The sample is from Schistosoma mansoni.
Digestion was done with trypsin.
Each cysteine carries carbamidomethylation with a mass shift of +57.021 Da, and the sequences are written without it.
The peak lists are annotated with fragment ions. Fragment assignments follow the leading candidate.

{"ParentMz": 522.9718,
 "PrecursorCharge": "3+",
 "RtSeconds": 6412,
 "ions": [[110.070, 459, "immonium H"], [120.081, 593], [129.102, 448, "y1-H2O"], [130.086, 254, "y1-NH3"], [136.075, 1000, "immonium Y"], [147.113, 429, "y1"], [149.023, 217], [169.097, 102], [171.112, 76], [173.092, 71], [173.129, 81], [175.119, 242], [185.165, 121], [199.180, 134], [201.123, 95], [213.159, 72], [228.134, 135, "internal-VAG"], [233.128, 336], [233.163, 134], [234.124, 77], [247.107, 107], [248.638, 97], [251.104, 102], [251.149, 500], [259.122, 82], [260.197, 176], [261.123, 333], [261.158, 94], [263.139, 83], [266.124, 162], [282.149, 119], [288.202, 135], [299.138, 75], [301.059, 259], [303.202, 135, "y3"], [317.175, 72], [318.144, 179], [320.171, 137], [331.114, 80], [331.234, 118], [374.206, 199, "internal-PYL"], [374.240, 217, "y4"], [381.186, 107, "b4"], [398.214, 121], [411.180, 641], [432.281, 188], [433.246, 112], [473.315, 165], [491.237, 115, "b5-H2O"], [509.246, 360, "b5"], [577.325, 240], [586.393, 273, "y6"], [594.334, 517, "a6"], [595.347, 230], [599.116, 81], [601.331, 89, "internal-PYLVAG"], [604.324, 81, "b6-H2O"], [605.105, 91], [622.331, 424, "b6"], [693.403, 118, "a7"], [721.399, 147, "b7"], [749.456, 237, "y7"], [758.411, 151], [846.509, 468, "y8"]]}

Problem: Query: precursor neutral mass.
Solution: 1565.894 Da, i.e. (m/z − 1.00728) × 3.

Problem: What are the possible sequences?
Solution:
1) GSVHQLVPYLVAGVK, probability 99%
Likely interfering peptide: LHCLLGDYYTAIK, charge 3, m/z 522.94; its peaks: b2 251.149, y2 260.197, y3 331.234, b3 411.180, y4 432.281, y5 595.347, y6 758.411